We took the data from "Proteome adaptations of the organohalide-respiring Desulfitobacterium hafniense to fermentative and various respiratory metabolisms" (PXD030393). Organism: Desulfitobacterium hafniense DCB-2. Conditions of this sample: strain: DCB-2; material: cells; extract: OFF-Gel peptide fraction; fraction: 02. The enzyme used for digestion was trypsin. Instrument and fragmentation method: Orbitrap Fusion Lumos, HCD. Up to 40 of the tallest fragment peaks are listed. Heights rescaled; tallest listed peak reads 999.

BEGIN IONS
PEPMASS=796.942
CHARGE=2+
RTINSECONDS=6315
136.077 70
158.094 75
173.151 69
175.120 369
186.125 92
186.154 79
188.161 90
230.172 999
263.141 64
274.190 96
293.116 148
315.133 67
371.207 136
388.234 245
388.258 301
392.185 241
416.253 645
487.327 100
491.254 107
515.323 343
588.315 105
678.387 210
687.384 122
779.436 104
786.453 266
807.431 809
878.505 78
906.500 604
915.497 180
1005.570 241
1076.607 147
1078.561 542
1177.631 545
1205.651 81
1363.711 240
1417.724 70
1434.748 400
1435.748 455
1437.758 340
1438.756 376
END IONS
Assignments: y1 at 175.120; y2 at 274.190; y3 at 388.234; y5 at 588.315; y6 at 687.384; y7 at 786.453; y8 at 915.497; y9 at 1078.561; y10 at 1177.631; b1 at 416.253; b2 at 515.323; b3 at 678.387; b4 at 807.431; b5 at 906.500; b6 at 1005.570; b7 at 1076.607; b8 at 1205.651; y1-NH3 at 158.094; y3-NH3 at 371.207; a1 at 388.258; a2 at 487.327; a4 at 779.436; a5 at 878.505; VY internal at 263.141; YE internal at 293.116; AEN internal at 315.133; VYE internal at 392.185; VYEV internal at 491.254; immonium Y at 136.077; cleaved tag at 230.172
Top candidate: [TMT6plex]-WVYEVVAENVR - 99%
Elemental formula: C71[13C]4H114N17[15N]O20; Monoisotopic mass: 1591.8561 Da; Matched intensity: 78%; Bond coverage: 10 of 10; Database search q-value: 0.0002; Source protein: Single-stranded DNA-binding protein (Dhaf_4935, B8G0J3); Protein's organism: Desulfitobacterium hafniense; Order taken from the database: none